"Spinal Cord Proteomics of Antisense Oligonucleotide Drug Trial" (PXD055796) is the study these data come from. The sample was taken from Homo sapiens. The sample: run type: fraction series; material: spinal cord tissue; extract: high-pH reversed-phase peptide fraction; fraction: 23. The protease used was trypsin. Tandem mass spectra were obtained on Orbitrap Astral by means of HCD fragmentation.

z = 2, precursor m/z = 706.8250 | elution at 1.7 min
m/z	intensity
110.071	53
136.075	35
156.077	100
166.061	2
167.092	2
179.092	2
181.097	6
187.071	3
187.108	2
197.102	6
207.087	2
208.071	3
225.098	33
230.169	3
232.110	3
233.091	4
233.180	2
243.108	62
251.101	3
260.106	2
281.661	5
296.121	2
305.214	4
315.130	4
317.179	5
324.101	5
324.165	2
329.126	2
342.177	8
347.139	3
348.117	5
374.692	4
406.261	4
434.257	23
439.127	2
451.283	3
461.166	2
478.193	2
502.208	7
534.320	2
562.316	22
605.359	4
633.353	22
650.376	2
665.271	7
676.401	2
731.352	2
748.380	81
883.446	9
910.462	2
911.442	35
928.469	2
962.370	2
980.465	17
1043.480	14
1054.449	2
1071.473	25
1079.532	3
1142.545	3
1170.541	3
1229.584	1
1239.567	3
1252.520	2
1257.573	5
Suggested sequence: (tmtpro)-EQADYC(cam)VSH 99%
Modifications: a TMTpro tag on the N-terminus and carbamidomethylation on C6; Backbone bonds with an ion: 8 of 8; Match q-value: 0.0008; Protein: Spectrin alpha chain, non-erythrocytic 1 (SPTAN1, Q13813); Location: 2436-2444; Taxon: Homo sapiens; Precursor neutral mass: 1411.635 Da; Specificity: one end was not made by the enzyme; Residues the ladder does not order: none
Peak assignments: 156.077 -> y1; 748.380 -> b4; 243.108 -> y2; 110.071 -> imm. H; 911.442 -> b5; 136.075 -> imm. Y; 225.098 -> y2-H2O; 1071.473 -> b6; 434.257 -> b1; 633.353 -> b3; 562.316 -> b2; 1043.480 -> a6; 883.446 -> a5; 342.177 -> y3; 502.208 -> y4; 665.271 -> y5; 1257.573 -> b8; 324.101 -> internal-YC(cam); 605.359 -> a3; 315.130 -> internal-QAD; 305.214 -> cleaved tag; 406.261 -> a1; 1239.567 -> b8-H2O; 187.071 -> internal-AD; 1170.541 -> b7; 232.110 -> internal-C(cam)V-CO; 1142.545 -> a7; 347.139 -> internal-C(cam)VS; 534.320 -> a2; 260.106 -> internal-C(cam)V; 439.127 -> internal-DYC(cam); 324.165 -> y3-H2O; 329.126 -> internal-C(cam)VS-H2O; 478.193 -> internal-QADY; 731.352 -> b4-NH3; 187.108 -> internal-VS; 962.370 -> y8-NH3; 1054.449 -> b6-NH3; 1229.584 -> a8